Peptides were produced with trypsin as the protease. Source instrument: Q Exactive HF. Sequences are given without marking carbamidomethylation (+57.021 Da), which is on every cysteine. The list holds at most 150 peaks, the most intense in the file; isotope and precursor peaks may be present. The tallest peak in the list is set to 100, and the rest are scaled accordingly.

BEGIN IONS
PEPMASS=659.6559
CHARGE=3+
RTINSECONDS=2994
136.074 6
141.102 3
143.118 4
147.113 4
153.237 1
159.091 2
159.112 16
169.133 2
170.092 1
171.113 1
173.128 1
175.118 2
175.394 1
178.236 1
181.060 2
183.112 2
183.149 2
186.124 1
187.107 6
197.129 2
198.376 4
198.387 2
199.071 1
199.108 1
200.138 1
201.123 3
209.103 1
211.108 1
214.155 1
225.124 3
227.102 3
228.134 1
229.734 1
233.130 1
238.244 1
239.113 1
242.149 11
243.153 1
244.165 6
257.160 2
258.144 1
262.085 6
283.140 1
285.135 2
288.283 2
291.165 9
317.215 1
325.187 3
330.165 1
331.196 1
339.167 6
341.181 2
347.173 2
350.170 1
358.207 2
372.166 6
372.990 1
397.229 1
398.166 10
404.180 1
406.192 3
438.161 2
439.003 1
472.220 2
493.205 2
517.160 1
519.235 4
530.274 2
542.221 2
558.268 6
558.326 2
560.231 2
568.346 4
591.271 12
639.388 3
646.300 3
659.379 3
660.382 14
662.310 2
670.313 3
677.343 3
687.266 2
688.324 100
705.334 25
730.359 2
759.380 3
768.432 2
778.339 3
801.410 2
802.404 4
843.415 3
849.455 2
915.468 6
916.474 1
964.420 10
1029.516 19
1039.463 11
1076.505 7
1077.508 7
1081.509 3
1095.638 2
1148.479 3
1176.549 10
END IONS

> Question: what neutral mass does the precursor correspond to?
The value is 1975.946 Da, the product of (m/z − 1.00728) and 3.

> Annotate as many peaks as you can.
| m/z | ion |
|---|---|
| 147.113 | y1 +K |
| 291.165 | y3 +GS |
| 406.192 | y4 +D |
| 591.271 | y6 +AN |
| 688.324 | y7 +P |
| 801.410 | y8 +I |
| 187.107 | b2 +SV |
| 350.170 | b3 +Y |
| 558.268 | b5 +AH |
| 705.334 | b6 +F |
| 915.468 | b8 +PI |
| 1029.516 | b9 +N |
| 1176.549 | b10 +M(ox) |
| 670.313 | y7-H2O |
| 159.112 | a2 |
| 530.274 | a5 |
| 677.343 | a6 |
| 200.138 | internal IN-CO |
| 209.103 | internal AH |
| 228.134 | internal IN |
| 262.085 | internal NM(ox) |
| 283.140 | internal PAN |
| 285.135 | internal HF |
| 325.187 | internal PIN |
| 372.166 | internal YAH |
| 398.166 | internal PAND |
| 472.220 | internal PINM(ox) |
| 519.235 | internal YAHF |
| 542.221 | internal PANDGS |
| 136.074 | imm(Y) |
| 916.474 | b8 M+1 |

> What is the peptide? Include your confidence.
SVYAHFPINM(ox)IPANDGSK [99%]